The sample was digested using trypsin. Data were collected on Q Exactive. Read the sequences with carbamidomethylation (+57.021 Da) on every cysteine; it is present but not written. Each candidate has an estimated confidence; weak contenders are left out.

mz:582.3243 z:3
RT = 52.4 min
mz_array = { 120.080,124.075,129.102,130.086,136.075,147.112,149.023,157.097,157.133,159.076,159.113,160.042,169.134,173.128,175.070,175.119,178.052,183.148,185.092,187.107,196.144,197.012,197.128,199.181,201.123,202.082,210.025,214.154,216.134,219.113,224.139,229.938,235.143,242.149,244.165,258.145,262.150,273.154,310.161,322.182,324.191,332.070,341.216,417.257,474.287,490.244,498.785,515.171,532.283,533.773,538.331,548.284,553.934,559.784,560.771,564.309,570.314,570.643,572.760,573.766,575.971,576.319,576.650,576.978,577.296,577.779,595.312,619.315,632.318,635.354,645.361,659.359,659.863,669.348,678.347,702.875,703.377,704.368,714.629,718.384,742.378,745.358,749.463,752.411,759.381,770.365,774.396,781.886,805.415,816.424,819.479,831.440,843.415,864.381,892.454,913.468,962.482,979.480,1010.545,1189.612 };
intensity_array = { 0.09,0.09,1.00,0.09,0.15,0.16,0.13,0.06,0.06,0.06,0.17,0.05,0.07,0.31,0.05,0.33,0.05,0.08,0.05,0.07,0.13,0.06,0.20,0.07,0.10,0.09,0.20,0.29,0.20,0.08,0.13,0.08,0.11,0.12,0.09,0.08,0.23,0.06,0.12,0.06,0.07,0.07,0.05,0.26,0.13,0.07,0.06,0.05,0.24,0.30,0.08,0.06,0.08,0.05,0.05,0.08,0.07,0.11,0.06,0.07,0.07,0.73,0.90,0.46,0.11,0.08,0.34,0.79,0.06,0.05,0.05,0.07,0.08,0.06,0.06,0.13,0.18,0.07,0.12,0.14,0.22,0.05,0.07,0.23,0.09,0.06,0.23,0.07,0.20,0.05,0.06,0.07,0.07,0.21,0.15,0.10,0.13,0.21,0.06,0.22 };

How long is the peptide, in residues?
The peptide has 16 residues.

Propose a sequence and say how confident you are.
QLVSKPLSSSVSN(deam)NKR
Confidence: near certain

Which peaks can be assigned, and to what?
[(175.12, "y1+"), (417.26, "y3+"), (532.28, "y4+"), (619.32, "y5+"), (310.16, "y5++"), (718.38, "y6+"), (805.42, "y7+"), (892.45, "y8+"), (979.48, "y9+"), (490.24, "y9++"), (1189.61, "y11+"), (595.31, "y11++"), (659.36, "y12++"), (702.88, "y13++"), (752.41, "y14++"), (242.15, "b2+"), (341.22, "b3+"), (224.14, "b2-H2O+"), (324.19, "b3-NH3+"), (538.33, "b5-H2O+"), (1010.55, "b10-NH3+"), (214.15, "a2+"), (576.32, "parent-H2O+++"), (576.65, "parent-NH3+++"), (159.11, "int VS-CO"), (173.13, "int LS-CO"), (175.07, "int SS"), (187.11, "int VS"), (201.12, "int LS"), (216.13, "int SK"), (659.86, "y12++ M+1"), (703.38, "y13++ M+1")]

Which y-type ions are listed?
y1, y3, y4, y5, y6, y7, y8, y9, y11, y12, y13 and y14.

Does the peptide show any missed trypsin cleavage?
Missed sites: 1, after K15.

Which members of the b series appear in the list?
b2 and b3.